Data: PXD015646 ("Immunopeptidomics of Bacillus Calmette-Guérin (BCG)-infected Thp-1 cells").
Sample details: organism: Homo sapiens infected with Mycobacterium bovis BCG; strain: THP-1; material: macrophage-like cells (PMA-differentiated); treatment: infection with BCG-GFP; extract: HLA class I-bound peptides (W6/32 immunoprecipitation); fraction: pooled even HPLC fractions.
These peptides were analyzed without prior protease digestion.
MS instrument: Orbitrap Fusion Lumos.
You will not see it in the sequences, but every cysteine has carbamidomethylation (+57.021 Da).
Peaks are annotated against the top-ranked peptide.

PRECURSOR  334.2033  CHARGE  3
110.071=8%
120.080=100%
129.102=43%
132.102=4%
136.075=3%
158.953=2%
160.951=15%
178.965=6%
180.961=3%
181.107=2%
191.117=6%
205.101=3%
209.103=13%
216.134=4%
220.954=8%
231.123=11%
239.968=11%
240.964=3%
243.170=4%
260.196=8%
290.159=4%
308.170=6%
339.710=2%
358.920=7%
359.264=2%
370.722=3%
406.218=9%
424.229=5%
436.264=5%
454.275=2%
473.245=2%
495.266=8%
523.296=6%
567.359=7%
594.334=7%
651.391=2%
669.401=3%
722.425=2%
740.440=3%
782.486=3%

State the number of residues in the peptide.
9 residues.

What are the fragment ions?
120.080 Imm-F, 209.103 int(HA), 260.196 y2, 110.071 Imm-H, 567.359 y5, 191.117 a2, 308.170 int(HAV), 424.229 int(ASKH), 436.264 int(KHAV), 216.134 int(SK), 132.102 y1, 243.170 y2-NH3, 782.486 y7, 359.264 y3, 181.107 int(HA-CO)

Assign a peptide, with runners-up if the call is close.
FASKHAVKL
Posterior probability: 99%

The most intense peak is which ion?
The ion Imm-F gives the peak at m/z 120.080; it corresponds to the immonium ion of phenylalanine.

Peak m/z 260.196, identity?
Assignment for m/z 260.196: y2, i.e. the last 2 residues (KL), charge 1+.

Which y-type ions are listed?
y1, y2, y3, y5 and y7.

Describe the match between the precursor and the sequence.
The error is +1.5 ppm, given a calculated m/z of 334.2028.